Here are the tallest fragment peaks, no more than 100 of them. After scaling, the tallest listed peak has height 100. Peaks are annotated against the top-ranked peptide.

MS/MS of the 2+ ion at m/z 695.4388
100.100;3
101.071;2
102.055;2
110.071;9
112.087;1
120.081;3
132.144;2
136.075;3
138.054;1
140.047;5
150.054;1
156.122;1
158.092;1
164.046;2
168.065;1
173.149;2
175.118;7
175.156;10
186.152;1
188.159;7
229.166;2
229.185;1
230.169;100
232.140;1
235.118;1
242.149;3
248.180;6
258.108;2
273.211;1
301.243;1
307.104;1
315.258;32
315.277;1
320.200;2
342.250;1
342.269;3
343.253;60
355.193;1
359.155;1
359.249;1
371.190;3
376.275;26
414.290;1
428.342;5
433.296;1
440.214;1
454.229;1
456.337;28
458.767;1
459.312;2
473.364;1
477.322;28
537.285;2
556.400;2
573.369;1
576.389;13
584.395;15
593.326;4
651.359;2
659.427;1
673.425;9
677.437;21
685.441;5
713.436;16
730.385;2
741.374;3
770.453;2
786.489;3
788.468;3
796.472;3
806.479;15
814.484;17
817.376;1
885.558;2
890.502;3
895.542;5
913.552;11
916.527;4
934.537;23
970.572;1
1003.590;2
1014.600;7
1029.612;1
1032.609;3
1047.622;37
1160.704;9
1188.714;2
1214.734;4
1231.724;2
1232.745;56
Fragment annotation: 101.071 [imm(Q)], 102.055 [imm(E)], 230.169 [cleaved tag], 242.149 [internal IQ], 258.108 [internal QE], 315.258 [a1], 343.253 [b1], 359.155 [internal QET], 359.249 [y1-NH3], 371.190 [internal IQE], 376.275 [y1], 428.342 [a2], 456.337 [b2], 458.767 [y6-H2O++], 459.312 [y2-H2O], 477.322 [y2], 556.400 [a3], 576.389 [y3], 584.395 [b3], 659.427 [y4-H2O], 677.437 [y4], 685.441 [a4], 713.436 [b4], 786.489 [a5], 788.468 [y5-H2O], 796.472 [b5-H2O], 806.479 [y5], 814.484 [b5], 885.558 [a6], 895.542 [b6-H2O], 913.552 [b6], 916.527 [y6-H2O], 934.537 [y6], 1014.600 [b7], 1029.612 [y7-H2O], 1047.622 [y7]
Peptide candidates:
1. (tmt)-IIQETVTK(tmt) (prob. 0.99)
Modified residues: a TMT 6/10/11-plex tag on the N-terminus and a TMT 6/10/11-plex tag on K8 | Intensity explained: 71% | Protein: Uncharacterized protein (NEMVEDRAFT_v1g239814, A7RPN4) | Location: 243-250 | Taxon: Nematostella vectensis

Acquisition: Taxonomy: Nematostella vectensis. Sample conditions: material: decellularized mesoglea (extracellular matrix). The protein sample was treated with trypsin for digestion. The instrument used was Q Exactive.